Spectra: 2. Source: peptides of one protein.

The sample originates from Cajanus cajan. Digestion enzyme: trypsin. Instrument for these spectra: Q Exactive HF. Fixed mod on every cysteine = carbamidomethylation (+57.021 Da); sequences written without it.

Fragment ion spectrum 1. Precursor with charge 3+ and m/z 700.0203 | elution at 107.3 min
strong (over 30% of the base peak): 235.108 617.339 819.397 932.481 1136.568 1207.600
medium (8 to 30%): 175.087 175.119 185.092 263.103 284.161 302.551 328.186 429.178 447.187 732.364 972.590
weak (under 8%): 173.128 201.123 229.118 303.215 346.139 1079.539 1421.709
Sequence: DFTTVIDVAGFLSDGQEKR [confident]
Peak labels:
ion	m/z
y1 +R	175.12
y2 +K	303.22
y5 +GQE	617.34
y6 +D	732.36
y7 +S	819.40
y8 +L	932.48
y9 +F	1079.54
y10 +G	1136.57
y11 +A	1207.60
y13 +DV	1421.71
b2 +DF	263.10
b3-H2O	346.14
b4-H2O	447.19
a2	235.11
internal TV-CO	173.13
internal TV	201.12
internal ID	229.12
internal VID	328.19

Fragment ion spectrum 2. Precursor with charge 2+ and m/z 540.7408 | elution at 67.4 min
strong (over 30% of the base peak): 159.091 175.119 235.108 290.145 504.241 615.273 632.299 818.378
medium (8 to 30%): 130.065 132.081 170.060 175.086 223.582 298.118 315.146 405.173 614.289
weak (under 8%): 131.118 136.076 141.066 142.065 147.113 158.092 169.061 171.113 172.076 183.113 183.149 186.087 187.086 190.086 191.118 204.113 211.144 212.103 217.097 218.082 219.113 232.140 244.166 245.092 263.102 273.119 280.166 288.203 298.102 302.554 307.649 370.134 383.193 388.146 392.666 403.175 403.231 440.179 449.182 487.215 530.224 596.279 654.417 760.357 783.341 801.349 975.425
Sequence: DFWQVDDR [confident]
Peak labels:
ion	m/z
y1 +R	175.12
y2 +D	290.15
y3 +D	405.17
y4 +V	504.24
y5 +Q	632.30
y6 +W	818.38
b2 +DF	263.10
b3 +W	449.18
y1-NH3	158.09
y2-NH3	273.12
y3-NH3	388.15
y4-NH3	487.22
y5-H2O	614.29
y5-NH3	615.27
y5-H2O++	307.65
y6-NH3	801.35
b2-H2O	245.09
a2	235.11
internal WQ	315.15
immonium W	159.09

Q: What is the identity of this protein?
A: TPM domain-containing protein (KK1_029092, A0A151S318).

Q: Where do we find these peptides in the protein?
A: DFTTVIDVAGFLSDGQEKR (99-117), DFWQVDDR (150-157).

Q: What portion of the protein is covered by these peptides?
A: The covered part amounts to 27 of 234 residues (12%).